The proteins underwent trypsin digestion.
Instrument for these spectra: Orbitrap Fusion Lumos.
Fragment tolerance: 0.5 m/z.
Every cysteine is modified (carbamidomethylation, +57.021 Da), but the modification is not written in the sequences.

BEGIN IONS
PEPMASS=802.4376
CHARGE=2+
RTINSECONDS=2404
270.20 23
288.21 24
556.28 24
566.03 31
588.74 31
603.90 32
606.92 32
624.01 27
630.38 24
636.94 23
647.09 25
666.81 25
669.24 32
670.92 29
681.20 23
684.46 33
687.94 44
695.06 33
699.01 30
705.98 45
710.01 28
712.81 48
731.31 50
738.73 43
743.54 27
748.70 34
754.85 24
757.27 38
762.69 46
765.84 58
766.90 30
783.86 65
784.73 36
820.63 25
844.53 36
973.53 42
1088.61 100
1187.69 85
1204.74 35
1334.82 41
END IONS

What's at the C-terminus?
Arginine, i.e. R.

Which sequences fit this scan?
GVLFVDEINTLDIR (0.99)

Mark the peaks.
ion	m/z
b(3)	270.20
y(2)	288.21
y(6)	731.31
y(7)	844.53
y(8)	973.53
y(9)	1088.61
y(10)	1187.69
y(11)	1334.82

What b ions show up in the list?
b3.

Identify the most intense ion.
The ion y(9) accounts for m/z 1088.61: the last 9 residues (DEINTLDIR), charge 1+.